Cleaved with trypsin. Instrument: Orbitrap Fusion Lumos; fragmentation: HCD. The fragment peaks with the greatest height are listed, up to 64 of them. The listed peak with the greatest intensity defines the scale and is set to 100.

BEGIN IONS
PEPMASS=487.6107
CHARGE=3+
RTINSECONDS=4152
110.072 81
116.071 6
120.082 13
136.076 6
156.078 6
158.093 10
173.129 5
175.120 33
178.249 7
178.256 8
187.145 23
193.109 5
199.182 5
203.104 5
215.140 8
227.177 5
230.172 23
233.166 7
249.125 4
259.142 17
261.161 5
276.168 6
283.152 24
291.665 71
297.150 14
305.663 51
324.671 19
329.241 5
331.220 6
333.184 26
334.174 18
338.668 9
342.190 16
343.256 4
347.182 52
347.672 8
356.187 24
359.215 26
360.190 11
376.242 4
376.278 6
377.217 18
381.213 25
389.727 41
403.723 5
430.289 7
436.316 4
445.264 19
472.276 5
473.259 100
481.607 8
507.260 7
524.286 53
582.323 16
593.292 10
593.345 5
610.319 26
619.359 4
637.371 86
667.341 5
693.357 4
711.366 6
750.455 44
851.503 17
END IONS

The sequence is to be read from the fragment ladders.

Precursor (3+) at m/z 487.6107: neutral mass 1459.810 Da.

Stepping through the y ions from the C-terminus, beginning from water plus a proton (19.018):
y1 175.120: +156.102 = R
y2 276.168: +101.048 = T
y3 377.217: +101.049 = T
y4 524.286: +147.069 = F
y5 637.371: +113.085 = L/I
y6 750.455: +113.084 = L/I
y7 851.503: +101.048 = T
From the final y ion to the whole peptide (MH+): 609.31 = a gap, not read here

For the b series, read from the N-terminus and start from a proton (1.007):
b1 359.215: +358.208 = E with the terminal +229.16
b2 473.259: +114.044 = N
b3 610.319: +137.060 = H
b4 711.366: +101.047 = T

With a calculated mass of 1459.799 Da, [TMT6plex]-ENHTILFTTR is the matched peptide. Caveat: nothing in these steps tells L from I.

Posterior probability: 0.99
Peak identities:
473.259: b2
637.371: y5
110.072: Imm-H
524.286: y4
347.182: b4-18(2+)
305.663: b3(2+)
750.455: y6
175.120: y1
610.319: b3
359.215: b1
356.187: b4(2+)
187.145: int. TI-28
230.172: whole tag
445.264: a2
377.217: y3
851.503: y7
259.142: y2-17
582.323: a3
297.150: b3-17(2+)
120.082: Imm-F
360.190: y3-17
158.093: y1-17
593.292: b3-17
481.607: prec-18(3+)
215.140: int. TI
347.672: b4-17(2+)
233.166: int. LF-28
507.260: y4-17
331.220: a1
276.168: y2
711.366: b4
261.161: int. LF
199.182: int. IL-28
403.723: b5-18(2+)
203.104: int. TT
227.177: int. IL
693.357: b4-18
619.359: y5-18
249.125: int. FT